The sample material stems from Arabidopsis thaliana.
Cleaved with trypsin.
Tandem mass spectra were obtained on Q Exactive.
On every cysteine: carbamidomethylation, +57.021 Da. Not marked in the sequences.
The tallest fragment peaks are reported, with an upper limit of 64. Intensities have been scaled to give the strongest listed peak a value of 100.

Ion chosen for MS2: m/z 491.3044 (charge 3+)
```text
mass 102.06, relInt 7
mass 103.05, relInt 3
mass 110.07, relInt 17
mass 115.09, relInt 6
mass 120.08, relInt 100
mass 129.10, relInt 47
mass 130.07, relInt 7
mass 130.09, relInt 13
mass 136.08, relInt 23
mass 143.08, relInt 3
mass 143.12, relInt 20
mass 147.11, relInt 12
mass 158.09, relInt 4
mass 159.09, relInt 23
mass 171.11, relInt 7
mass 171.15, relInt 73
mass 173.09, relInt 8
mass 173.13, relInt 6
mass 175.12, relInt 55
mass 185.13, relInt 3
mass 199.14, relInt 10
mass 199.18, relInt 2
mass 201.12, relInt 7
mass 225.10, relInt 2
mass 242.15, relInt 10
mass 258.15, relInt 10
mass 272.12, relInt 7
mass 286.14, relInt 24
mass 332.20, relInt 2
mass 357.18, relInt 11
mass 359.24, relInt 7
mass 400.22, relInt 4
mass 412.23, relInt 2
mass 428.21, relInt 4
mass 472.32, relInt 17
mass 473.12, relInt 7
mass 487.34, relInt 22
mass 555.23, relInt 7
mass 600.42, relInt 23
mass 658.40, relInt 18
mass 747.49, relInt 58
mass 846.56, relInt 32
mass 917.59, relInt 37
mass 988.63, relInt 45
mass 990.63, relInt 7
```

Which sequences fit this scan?
VVDGIAAVFLALKR [very high, 99%]

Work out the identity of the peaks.
115.09 is AA-CO internal, 120.08 is imm(F), 143.08 is AA internal, 143.12 is GI-CO internal, 158.09 is y1-NH3, 171.11 is GI internal, 171.15 is a2, 175.12 is y1, 185.13 is IA internal, 199.14 is b2, 242.15 is GIA internal, 272.12 is VDG internal, 286.14 is DGI internal, 357.18 is DGIA internal, 487.34 is y4, 600.42 is y5, 747.49 is y6, 846.56 is y7, 917.59 is y8, 988.63 is y9

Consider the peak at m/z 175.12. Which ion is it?
The ion at m/z 175.12 is y1, corresponding to the last residue (R), charge 1+.

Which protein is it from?
Vacuolar protein sorting-associated protein 45 homolog (VPS45, O49048), residues 166 to 179.